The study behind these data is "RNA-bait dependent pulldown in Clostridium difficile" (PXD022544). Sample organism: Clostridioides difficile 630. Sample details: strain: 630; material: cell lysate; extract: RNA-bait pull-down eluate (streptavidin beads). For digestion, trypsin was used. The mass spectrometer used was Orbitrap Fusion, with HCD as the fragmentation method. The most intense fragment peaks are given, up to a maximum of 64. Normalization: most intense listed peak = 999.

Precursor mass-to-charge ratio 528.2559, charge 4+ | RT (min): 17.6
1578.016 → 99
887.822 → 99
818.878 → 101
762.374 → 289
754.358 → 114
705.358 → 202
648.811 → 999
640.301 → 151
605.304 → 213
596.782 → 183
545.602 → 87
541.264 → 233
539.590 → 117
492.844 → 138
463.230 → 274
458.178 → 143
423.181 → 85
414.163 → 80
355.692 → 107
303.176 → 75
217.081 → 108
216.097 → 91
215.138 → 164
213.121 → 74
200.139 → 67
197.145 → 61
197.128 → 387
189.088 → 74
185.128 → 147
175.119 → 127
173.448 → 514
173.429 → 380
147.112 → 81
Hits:
#1 EIDTQNISQNQEHRNQR - 99%
Modifications: none; Monoisotopic mass: 2108.9948 Da; Error: -0.1 ppm; Matched intensity: 50%; Cleavages seen: 8 of 16; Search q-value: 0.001; Protein: Transcription termination factor Rho (rho, Q180Y6)
Annotated peaks: 175.119 (y1), 189.088 (internal DT-CO), 215.138 (a2), 216.097 (internal SQ), 217.081 (internal DT), 303.176 (y2), 355.692 (y5^2), 541.264 (y8^2), 596.782 (y9-NH3^2), 605.304 (y9^2), 640.301 (y10-NH3^2), 648.811 (y10^2), 705.358 (y11^2), 762.374 (y12^2)